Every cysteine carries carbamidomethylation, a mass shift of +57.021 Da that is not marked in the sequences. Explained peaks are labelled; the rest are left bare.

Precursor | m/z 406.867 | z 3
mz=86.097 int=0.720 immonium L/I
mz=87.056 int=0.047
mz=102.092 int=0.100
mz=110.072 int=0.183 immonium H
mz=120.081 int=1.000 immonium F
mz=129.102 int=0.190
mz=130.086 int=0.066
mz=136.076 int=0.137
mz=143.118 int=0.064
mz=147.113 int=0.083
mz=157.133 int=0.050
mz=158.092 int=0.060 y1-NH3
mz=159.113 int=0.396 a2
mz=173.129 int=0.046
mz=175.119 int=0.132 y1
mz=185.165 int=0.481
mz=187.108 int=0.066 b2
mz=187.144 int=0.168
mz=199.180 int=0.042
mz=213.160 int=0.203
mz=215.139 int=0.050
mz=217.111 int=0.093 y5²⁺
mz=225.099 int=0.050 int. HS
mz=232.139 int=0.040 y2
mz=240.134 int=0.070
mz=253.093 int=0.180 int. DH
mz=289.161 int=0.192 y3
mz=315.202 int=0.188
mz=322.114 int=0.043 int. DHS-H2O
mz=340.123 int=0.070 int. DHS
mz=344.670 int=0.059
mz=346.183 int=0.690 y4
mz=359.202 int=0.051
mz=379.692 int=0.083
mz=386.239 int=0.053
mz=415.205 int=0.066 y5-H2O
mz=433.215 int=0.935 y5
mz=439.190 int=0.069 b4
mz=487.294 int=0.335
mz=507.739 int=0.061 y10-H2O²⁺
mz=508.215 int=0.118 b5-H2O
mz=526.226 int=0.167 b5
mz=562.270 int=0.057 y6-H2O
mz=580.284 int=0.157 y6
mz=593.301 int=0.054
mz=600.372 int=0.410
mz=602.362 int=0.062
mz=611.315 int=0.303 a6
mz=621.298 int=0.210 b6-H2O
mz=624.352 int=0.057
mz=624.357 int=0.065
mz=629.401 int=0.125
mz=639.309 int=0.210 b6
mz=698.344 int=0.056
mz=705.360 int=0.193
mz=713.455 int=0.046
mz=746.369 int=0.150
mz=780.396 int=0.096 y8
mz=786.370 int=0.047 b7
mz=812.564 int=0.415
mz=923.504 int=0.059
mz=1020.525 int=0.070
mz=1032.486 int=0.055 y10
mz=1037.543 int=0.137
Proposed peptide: SVDHSLFSGGGR, probability 99%
Theoretical neutral mass: 1217.5789 Da; Bond coverage: 9 of 11; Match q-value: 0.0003; Observed mass: 1217.579 Da

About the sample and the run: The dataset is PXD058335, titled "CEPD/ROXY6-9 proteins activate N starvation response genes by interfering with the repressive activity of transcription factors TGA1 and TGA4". Material from Arabidopsis thaliana was analysed. Sample details: strain: Col-0; material: root; treatment: biotin 150 µM, 1 h; extract: streptavidin pull-down of biotinylated proteins. The peptides result from digestion with trypsin. Acquired on Q Exactive HF. The software merged each recognised isotope cluster into one peak at charge 1.